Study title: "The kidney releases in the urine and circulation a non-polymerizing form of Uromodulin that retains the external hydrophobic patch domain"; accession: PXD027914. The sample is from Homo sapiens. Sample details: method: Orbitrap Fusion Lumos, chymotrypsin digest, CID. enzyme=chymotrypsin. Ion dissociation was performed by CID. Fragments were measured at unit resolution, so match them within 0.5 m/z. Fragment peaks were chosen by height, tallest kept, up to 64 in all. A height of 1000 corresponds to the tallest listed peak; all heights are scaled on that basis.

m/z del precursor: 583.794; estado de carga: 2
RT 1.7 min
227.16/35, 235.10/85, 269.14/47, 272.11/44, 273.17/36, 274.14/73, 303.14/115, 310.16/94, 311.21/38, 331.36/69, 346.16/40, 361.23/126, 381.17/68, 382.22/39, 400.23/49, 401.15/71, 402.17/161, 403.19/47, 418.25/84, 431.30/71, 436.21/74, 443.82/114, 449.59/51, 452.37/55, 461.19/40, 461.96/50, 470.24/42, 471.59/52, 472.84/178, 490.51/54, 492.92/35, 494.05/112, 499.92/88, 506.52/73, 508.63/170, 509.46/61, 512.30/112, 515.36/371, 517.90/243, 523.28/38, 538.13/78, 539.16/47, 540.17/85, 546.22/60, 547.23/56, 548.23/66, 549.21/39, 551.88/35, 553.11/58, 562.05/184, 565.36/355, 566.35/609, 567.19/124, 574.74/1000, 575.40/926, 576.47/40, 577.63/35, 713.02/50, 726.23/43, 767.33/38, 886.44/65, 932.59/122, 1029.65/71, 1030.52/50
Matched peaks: {"574.74": "prec-H2O 2+", "515.36": "y9 2+", "517.90": "b9 2+", "402.17": "y7 2+", "932.59": "y8", "235.10": "b2", "431.30": "y4", "1029.65": "y9", "546.22": "y5", "1030.52": "y9 M+1", "346.16": "b3-H2O"}
Interpretation: HPEKEDGKLN, probability 99%
Source protein: Complement C3 (C3, P01024)
Position in protein: 1494-1503
Species: Homo sapiens
Precursor neutral mass: 1165.573 Da